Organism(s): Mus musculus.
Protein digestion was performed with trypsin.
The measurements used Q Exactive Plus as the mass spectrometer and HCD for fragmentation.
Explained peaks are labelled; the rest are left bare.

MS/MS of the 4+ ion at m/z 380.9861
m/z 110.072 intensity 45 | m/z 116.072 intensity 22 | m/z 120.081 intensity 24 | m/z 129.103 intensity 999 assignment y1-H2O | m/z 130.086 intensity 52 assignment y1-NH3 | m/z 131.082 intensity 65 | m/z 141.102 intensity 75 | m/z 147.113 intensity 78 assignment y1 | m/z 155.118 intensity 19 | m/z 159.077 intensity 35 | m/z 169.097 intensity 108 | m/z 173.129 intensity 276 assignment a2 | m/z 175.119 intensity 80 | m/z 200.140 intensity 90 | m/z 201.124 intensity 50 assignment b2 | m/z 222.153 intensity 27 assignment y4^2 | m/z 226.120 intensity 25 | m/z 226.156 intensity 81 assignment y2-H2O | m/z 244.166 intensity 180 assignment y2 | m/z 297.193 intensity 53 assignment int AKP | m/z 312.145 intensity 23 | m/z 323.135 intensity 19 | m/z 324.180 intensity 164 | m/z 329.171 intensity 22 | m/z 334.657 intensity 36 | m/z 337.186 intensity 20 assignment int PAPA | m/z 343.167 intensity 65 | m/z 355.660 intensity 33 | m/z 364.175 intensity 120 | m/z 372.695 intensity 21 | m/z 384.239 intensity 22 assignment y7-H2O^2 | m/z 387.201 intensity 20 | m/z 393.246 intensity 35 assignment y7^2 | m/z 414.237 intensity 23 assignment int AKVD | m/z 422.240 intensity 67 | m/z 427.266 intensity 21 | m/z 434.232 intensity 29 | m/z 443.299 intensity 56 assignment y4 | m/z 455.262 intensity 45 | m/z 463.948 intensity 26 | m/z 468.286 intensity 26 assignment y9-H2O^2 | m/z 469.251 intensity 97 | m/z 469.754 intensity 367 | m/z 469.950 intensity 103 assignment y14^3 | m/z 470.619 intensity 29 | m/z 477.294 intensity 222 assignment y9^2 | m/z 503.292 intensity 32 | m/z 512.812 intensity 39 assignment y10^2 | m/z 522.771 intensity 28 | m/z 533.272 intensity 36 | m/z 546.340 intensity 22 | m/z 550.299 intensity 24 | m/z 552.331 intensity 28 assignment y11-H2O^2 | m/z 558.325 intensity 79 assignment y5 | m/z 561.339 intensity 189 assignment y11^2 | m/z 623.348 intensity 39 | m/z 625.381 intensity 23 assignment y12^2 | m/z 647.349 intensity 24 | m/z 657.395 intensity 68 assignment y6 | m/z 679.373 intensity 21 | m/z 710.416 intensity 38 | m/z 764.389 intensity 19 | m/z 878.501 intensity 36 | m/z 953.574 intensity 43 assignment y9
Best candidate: LSAKPAPAKVDAKPK
Reliability: confident
Modifications: none
Formula: C69H121N19O19
Theoretical neutral mass: 1519.9086 Da
Intensity explained: 57%
Bonds covered: 12 of 14
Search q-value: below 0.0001
Source protein: Non-histone chromosomal protein HMG-14 (Hmgn1, P18608)
Protein positions: 23-37
Species: Mus musculus
Measured neutral mass: 1519.915 Da